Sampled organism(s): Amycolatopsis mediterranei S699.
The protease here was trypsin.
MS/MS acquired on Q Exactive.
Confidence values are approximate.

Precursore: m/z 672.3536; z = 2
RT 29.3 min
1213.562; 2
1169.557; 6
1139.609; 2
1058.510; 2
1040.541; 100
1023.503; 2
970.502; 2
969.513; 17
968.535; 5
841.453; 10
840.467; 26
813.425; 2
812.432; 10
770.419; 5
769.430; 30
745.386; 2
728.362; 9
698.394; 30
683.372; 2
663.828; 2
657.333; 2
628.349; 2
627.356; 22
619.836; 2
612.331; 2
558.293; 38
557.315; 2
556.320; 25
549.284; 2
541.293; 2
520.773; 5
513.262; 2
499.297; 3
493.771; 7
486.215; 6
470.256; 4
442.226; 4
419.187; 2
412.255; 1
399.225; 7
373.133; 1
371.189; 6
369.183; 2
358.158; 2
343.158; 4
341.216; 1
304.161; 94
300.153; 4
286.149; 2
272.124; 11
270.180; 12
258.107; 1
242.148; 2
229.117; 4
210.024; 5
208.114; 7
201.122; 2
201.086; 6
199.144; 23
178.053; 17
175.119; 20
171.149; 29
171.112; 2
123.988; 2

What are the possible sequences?
LDEQIAVRDER
Confidence: 90%

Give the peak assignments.
internal AV = 171.112 | y1 = 175.119 | a2 = 201.122 | b2 = 229.117 | internal QI = 242.148 | internal EQ = 258.107 | y2-H2O = 286.149 | y2 = 304.161 | b3 = 358.158 | internal EQI = 371.189 | internal DEQ = 373.133 | internal QIAV = 412.255 | y3 = 419.187 | internal EQIA = 442.226 | b4 = 486.215 | y8 2+ = 493.771 | b9 2+ = 520.773 | y9-H2O 2+ = 549.284 | y9 2+ = 558.293 | y5-NH3 = 657.333 | precursor-NH3 2+ = 663.828 | y6-NH3 = 728.362 | y6 = 745.386 | y7-H2O = 840.467 | y7-NH3 = 841.453 | y8-H2O = 968.535 | y8-NH3 = 969.513 | b9-NH3 = 1023.503 | b9 = 1040.541 | b10 = 1169.557 | y10-NH3 = 1213.562

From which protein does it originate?
3-amino-5-hydroxybenzoate synthase (rifK, O52552), residues 252 to 262.

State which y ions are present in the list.
y1, y2, y3, y6, y8 and y9.